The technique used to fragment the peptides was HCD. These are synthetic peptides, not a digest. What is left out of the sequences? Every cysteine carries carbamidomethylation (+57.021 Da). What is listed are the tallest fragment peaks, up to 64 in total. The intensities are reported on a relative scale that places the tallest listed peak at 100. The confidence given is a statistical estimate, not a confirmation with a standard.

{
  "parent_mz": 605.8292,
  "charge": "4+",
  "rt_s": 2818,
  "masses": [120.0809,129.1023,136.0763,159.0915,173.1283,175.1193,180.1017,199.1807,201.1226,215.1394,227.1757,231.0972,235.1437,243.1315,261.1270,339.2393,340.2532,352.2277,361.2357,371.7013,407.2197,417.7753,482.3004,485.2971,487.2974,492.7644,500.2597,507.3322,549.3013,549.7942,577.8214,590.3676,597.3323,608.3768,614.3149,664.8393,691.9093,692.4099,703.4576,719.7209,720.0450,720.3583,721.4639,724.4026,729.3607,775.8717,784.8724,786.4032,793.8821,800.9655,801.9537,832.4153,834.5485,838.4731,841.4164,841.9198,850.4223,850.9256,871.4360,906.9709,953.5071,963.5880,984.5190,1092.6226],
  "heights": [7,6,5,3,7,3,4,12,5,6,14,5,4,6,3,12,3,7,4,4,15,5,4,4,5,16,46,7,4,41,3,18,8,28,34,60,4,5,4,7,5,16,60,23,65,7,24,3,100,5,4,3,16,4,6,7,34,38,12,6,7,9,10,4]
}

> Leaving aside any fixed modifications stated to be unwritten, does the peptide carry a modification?
No modification to report.

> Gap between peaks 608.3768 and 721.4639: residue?
The separation is 113.0871, consistent with leucine or isoleucine (L/I) at residue mass 113.0841.

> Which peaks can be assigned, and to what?
175.1193: y1, 485.2971: y4, 371.7013: y6^2+, 407.2197: y7^2+, 500.2597: y8^2+, 549.7942: y9^2+, 614.3149: y10^2+, 664.8393: y11^2+, 729.3607: y12^2+, 793.8821: y13^2+, 850.4223: y14^2+, 906.9709: y15^2+, 339.2393: b3, 507.3322: b5, 608.3768: b6, 721.4639: b7, 361.2357: b7^2+, 834.5485: b8, 417.7753: b8^2+, 963.5880: b9, 482.3004: b9^2+, 1092.6226: b10, 720.3583: y12-H2O^2+, 784.8724: y13-H2O^2+, 841.4164: y14-H2O^2+, 841.9198: y14-NH3^2+, 590.3676: b6-H2O, 703.4576: b7-H2O, 352.2277: b7-H2O^2+, 199.1807: int(LL-CO), 215.1394: int(TL), 227.1757: int(LL), 231.0972: int(ET), 159.0915: imm W, 850.9256: y14^2+ iso1

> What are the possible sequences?
1. KPIPATLLEETEVWAQEGPRR | 0.99

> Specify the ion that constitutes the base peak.
m/z: 793.8821 | Ion: y13^2+ | Description: the last 13 residues (EETEVWAQEGPRR), charge 2+

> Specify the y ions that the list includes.
y1, y4, y6, y7, y8, y9, y10, y11, y12, y13, y14 and y15.

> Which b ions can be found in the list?
b3, b5, b6, b7, b8, b9 and b10.